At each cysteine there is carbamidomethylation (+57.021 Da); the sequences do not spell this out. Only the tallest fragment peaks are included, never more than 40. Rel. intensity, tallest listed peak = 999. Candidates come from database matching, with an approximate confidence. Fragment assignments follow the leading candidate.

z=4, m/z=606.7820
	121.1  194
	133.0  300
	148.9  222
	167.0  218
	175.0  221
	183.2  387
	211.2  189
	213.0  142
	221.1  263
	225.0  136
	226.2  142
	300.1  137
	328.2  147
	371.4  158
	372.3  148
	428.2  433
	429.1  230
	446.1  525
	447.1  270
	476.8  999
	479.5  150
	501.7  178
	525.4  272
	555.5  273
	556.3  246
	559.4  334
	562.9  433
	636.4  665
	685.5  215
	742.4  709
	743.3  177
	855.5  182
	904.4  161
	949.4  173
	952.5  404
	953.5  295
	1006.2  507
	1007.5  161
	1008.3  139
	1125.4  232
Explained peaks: y1 +R at 175.0, y4 +GPV at 428.2, y7 +GEK at 742.4, y8 +L at 855.5, y9 +P at 952.5, y9^2+ at 476.8, y11^2+ +GD at 562.9, y12^2+ +F at 636.4, b3 +RCE at 446.1, b4 +L at 559.4, b7 +CDD at 949.4, b8 +G at 1006.2, b2-NH3 at 300.1, y6 or b18^3+ at 685.5, y7 isotope at 743.3, y9 isotope at 953.5
Sequence: RCELCDDGFFGDPLGEKGPVR, probability 99%
PTMs: only the fixed ones
Molecular formula: C103H158N30O34S2
Backbone bonds with an ion: 11 of 20
Protein: Laminin subunit gamma-1 (lamc1, Q1LVF0)
Species: Danio rerio

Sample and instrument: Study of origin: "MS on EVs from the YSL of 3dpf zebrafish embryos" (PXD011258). The sample comes from Danio rerio. Enzyme: trypsin. Setup: LTQ Orbitrap, HCD. Fragment m/z values are accurate only to about 0.5.